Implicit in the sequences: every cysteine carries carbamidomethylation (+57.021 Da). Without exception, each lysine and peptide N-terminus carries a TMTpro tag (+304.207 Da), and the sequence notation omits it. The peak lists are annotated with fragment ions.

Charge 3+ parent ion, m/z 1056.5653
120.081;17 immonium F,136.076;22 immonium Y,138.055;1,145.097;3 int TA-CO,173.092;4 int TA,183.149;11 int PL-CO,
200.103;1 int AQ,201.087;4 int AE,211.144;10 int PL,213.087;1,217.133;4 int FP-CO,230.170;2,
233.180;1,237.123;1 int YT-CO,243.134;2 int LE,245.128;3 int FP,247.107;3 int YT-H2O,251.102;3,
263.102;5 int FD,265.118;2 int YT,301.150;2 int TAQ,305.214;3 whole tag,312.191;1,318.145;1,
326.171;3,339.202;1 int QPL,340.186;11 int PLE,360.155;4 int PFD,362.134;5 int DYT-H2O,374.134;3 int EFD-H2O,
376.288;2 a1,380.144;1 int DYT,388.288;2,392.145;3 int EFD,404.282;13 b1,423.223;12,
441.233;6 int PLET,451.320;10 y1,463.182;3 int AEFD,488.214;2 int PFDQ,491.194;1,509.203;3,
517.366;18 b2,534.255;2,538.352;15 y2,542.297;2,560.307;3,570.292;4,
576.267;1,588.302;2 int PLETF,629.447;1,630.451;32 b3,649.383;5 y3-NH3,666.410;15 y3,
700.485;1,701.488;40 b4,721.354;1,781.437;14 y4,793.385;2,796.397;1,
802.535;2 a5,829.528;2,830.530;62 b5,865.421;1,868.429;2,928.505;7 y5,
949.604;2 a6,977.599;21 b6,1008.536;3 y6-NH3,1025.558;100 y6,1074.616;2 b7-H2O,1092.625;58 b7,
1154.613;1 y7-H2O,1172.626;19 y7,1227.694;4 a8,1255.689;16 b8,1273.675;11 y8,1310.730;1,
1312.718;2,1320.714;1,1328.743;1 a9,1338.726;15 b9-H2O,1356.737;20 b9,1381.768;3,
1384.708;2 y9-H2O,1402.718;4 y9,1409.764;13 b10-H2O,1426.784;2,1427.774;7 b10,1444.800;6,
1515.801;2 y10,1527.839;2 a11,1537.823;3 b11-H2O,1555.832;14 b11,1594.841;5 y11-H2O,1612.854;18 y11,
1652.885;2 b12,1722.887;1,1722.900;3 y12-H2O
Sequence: VILAEFDYTAQPLETFPFDQSK
Confidence: firm, 99%
PTMs: only the fixed ones | Calculated monoisotopic mass: 3166.6724 Da | Share of listed intensity explained: 91% | Bond coverage: 21 of 21 | Species: Rattus norvegicus | Measured neutral mass: 3166.674 Da | Residues the ladder does not order: none

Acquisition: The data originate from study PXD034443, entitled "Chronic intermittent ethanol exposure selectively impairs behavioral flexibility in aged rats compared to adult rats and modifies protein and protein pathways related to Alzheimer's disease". Sample organism: Rattus norvegicus. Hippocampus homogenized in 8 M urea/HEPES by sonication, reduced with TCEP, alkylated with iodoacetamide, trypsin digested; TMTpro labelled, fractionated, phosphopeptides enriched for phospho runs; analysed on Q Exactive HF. Sample conditions: material: hippocampus; time: aged (70 weeks old at start); tmt mix: ethanol gavage and water gavage rats; fraction: 17. The proteins were cleaved with trypsin. The instrument was Q Exactive HF.